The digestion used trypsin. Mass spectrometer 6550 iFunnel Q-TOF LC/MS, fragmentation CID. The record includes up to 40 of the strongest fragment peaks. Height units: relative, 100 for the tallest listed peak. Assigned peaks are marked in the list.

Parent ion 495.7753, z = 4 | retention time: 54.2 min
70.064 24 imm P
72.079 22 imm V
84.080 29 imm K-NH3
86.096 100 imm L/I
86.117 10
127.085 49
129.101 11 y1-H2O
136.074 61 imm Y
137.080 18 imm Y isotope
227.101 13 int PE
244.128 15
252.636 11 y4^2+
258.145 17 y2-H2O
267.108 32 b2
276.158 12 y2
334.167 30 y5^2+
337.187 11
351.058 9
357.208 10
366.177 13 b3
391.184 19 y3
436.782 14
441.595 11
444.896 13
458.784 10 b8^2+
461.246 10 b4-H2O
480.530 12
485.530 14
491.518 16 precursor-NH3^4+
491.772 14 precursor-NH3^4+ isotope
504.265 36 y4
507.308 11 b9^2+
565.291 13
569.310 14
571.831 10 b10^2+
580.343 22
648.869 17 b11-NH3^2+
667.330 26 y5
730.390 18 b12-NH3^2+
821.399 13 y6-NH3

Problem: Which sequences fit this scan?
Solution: EHVIKPVIPEK[Carbamyl]YLDEK
ID confidence: 90%
Other candidates: none close